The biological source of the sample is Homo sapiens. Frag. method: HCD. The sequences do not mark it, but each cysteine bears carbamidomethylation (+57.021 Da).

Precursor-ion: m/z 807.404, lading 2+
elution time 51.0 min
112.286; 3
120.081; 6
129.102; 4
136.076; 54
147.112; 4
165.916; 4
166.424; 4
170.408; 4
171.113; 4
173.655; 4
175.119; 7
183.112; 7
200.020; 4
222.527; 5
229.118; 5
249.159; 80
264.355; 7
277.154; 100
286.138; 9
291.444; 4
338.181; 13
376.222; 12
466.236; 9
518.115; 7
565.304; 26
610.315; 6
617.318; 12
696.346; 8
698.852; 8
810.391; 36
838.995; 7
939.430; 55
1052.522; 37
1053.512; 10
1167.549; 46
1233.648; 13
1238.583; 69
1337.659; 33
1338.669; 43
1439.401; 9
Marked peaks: {"175.119": "y1+ +R", "338.181": "y2+ +Y", "466.236": "y3+ +Q", "565.304": "y4+ +V", "696.346": "y5+ +M", "810.391": "y6+ +N", "939.430": "y7+ +E", "1052.522": "y8+ +L", "1167.549": "y9+ +D", "1238.583": "y10+ +A", "1337.659": "y11+ +V", "277.154": "b2+ +LY", "376.222": "b3+ +V", "249.159": "a2+", "171.113": "internal VA", "229.118": "internal DL", "286.138": "internal VAD", "136.076": "Imm-Y", "1338.669": "y11+ isotope"}
ID: LYVADLENMVQYR [99%]
PTMs: none
Elemental formula: C72H112N18O22S
Share of listed intensity explained: 83%
From protein: E3 ubiquitin-protein ligase RNF146 (RNF146, Q9NTX7)
Taxon: Homo sapiens